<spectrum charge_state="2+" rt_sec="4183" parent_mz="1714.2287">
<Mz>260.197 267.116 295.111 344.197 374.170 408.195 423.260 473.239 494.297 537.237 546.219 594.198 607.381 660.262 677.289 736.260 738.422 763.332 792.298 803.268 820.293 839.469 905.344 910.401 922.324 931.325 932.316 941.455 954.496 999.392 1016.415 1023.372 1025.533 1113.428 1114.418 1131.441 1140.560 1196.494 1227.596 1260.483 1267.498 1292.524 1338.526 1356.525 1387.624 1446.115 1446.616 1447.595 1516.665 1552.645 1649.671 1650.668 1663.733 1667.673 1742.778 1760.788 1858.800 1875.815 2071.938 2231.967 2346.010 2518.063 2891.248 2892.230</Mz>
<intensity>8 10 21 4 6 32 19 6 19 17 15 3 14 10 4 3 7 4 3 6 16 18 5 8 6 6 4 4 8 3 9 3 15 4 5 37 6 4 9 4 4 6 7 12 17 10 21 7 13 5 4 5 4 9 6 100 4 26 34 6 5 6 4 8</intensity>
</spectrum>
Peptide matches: {"M[+15.9949]FIEPEFGDNC[+57.0215]PVDPFEC[+57.0215]SDADTMLAYLK": "very strong, 99%"}
Chemical formula: C150H219N33O51S4 | Share of listed intensity explained: 78% | Bonds covered: 23 of 28 | From protein: Peroxiredoxin sll1621 (sll1621, P73728) | Organism: Synechocystis sp. | Stretches of unproven order: M1-F2, P5-E6, G8-D9, P12-V13, L28-K29
Annotated peaks:
y15 1760.788
y18 2071.938
b3 408.195
y16 1875.815
b2 295.111
y25 2+ isotope 1446.616
y4 494.297
y3 423.260
y7 839.469
b4 537.237
y12 1387.624
y9 1025.533
int(PEFGD) 546.219
y5 607.381
y13 1516.665
b11 1356.525
y25 2+ 1446.115
a2 267.116
int(PEFGDN) 660.262
y11 1227.596
b14 1667.673
b7 910.401
y2 260.197
y8 954.496
y6 738.422
y22 2518.063
int(PEF) 374.170
y19 2231.967
y10 1140.560
b4-CH4SO 473.239
b11-CH4SO 1292.524
y15-H2O 1742.778
y20 2346.010
b13 1552.645
b14-H2O isotope 1650.668
b10 1196.494
b3-CH4SO 344.197
b6 763.332
b14-H2O 1649.671
y16-NH3 1858.800
y14 1663.733
int(PFEC[+57.0215]SD) 736.260

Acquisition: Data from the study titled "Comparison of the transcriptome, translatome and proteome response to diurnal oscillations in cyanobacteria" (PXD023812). The analysed material came from Synechocystis sp. PCC 6803 substr. GT-I. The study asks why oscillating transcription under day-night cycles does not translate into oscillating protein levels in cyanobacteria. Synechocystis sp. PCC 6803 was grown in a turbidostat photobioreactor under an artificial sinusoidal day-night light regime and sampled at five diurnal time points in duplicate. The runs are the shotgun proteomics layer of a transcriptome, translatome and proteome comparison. Experimental condition: strain: PCC 6803 substrain GT-I; material: cells; medium: BG-11; setting: turbidostat photobioreactor, artificial day-night light regime, 7% CO2. The proteins had been digested by trypsin. How were the spectra acquired? On Q Exactive HF, using HCD.